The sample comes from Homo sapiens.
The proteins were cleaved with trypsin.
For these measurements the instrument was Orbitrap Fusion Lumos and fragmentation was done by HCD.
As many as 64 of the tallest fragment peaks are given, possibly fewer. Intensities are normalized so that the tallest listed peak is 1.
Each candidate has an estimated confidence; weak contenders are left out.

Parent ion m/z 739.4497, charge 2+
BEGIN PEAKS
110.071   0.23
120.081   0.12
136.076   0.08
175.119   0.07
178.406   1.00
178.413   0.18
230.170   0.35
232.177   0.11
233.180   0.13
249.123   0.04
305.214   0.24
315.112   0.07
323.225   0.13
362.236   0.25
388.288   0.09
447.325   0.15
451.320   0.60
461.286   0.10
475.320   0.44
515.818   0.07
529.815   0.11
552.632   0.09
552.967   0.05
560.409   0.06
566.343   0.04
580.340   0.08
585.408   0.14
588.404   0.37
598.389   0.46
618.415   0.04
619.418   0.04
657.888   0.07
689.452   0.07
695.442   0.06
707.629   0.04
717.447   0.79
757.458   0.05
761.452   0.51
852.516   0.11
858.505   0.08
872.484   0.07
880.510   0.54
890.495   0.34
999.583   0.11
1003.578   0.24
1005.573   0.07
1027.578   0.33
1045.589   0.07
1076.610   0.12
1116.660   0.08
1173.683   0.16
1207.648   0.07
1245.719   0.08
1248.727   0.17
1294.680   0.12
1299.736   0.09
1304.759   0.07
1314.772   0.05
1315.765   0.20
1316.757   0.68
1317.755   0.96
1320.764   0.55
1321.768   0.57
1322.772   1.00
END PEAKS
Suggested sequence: (tmtpro)-GLLEYFK(tmtpro)
Assignment confidence: 99%
Modified residues: a TMTpro tag on the N-terminus and a TMTpro tag on K7; Formula: C59[13C]14H114N10[15N]4O17; Theoretical neutral mass: 1476.8837 Da; Error: +0.7 ppm; Cleavages seen: 6 of 6; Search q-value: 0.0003; Protein: Atlastin-3 (ATL3, Q6DD88); Protein positions: 320-326; Neutral mass: 1476.885 Da; Stretches of unproven order: none
Identified fragments: 120.081 immonium F, 136.076 immonium Y, 305.214 whole tag, 362.236 b1, 447.325 a2, 451.320 y1, 475.320 b2, 560.409 a3, 588.404 b3, 598.389 y2, 689.452 a4, 717.447 b4, 761.452 y3, 852.516 a5, 872.484 y4-18, 880.510 b5, 890.495 y4, 999.583 a6, 1003.578 y5, 1027.578 b6, 1116.660 y6